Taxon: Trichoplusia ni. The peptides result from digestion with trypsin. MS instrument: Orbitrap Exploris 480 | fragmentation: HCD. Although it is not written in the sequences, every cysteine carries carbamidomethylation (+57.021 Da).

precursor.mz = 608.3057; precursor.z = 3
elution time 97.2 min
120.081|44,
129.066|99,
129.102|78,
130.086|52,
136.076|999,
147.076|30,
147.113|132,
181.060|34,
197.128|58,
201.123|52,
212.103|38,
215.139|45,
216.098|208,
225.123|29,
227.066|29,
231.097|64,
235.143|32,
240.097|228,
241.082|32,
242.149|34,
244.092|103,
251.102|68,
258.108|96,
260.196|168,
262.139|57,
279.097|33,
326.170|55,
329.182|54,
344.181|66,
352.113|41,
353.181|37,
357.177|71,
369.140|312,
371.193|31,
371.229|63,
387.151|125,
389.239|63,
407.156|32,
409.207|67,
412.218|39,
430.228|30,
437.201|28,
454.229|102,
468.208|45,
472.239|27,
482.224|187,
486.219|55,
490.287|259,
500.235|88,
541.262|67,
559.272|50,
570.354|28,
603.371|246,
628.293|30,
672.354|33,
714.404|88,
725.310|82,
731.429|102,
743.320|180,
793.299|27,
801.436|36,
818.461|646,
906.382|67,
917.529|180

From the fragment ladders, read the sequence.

Precursor neutral mass is 1821.895 Da (m/z 608.3057, charge state 3+).

y ions: C-terminus first, starting mass water plus a proton (19.018):
y1 147.113: +128.095 = K
y2 260.196: +113.083 = L/I
y3 389.239: +129.043 = E
y4 490.287: +101.048 = T
y5 603.371: +113.084 = L/I
y6 731.429: +128.058 = Q
y7 818.461: +87.032 = S
y8 917.529: +99.068 = V
Delta (MH+ - last y): 905.37 = a gap of unknown composition

With a proton (1.007) as the starting point, the b ladder from the N-terminus reads:
b2 258.108: +257.101 = a gap that fits A + W, or C(+57.02) + P, or E + Q (order open)
b3 387.151: +129.043 = E
b4 500.235: +113.084 = L/I
b5 628.293: +128.058 = Q
b6 743.320: +115.027 = D
b7 906.382: +163.062 = Y

Reading, N- to C-terminus: {257.101}ELQDYVSQLTELK (unresolved stretches are given as masses). Each L may be isoleucine.

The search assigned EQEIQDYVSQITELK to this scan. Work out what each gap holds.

The gap of 257.101 is EQ, calculated 257.101.
Whole peptide: calculated 1821.900 Da, measured 1821.895.

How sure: 99%
Assigned peaks:
ion	m/z
y1-H2O	129.102
y1-NH3	130.086
imm Y	136.076
y1	147.113
internal-IT-H2O	197.128
internal-IT	215.139
internal-SQ	216.098
internal-TE	231.097
b2-H2O	240.097
b2-NH3	241.082
internal-IQ	242.149
internal-QD	244.092
internal-DY-CO	251.102
b2	258.108
y2	260.196
internal-DY	279.097
internal-ITE-H2O	326.170
internal-SQI	329.182
internal-ITE	344.181
internal-QEI-H2O	353.181
internal-IQD	357.177
b3-H2O	369.140
internal-QEI	371.193
y3-H2O	371.229
b3	387.151
y3	389.239
internal-QDY	407.156
internal-SQIT	430.228
a4	472.239
b4-H2O	482.224
internal-EIQD	486.219
y4	490.287
b4	500.235
y5	603.371
b5	628.293
y6-NH3	714.404
b6-H2O	725.310
y6	731.429
b6	743.320
y7-NH3	801.436
y7	818.461
b7	906.382
y8	917.529